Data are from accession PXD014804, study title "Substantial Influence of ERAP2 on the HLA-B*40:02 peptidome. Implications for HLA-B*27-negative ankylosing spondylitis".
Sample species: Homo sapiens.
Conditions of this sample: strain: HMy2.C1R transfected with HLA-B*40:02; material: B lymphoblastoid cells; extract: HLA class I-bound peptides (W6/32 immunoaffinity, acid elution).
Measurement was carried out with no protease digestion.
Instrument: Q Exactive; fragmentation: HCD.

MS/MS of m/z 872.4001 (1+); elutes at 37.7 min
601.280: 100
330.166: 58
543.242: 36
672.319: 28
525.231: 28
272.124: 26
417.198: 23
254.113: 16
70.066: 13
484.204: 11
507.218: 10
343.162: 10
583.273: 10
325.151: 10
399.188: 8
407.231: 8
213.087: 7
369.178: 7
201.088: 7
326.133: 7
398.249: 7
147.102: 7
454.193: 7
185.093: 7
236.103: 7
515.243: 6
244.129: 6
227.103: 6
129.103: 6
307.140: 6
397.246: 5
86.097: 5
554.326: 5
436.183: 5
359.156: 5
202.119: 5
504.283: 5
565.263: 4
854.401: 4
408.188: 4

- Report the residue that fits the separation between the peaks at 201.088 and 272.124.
  The spacing comes out at 71.036. That corresponds to alanine (A), residue mass 71.037.

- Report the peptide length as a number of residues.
  Number of residues: 9.

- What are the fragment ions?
  601.280 (y(6)+) | 330.166 (y(3)+) | 543.242 (b(6)+) | 672.319 (y(7)+) | 525.231 (b(6)-H2O+) | 272.124 (b(3)+) | 417.198 (y(4)+) | 70.066 (imm P) | 484.204 (internal PSSPD) | 343.162 (internal APSS) | 583.273 (y(6)-H2O+) | 399.188 (y(4)-H2O+) | 213.087 (internal PD) | 369.178 (b(4)+) | 201.088 (b(2)+) | 185.093 (internal PS) | 515.243 (a(6)+) | 244.129 (a(3)+)

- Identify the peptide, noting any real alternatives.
  AEAPSSPDV
Estimated probability: 99%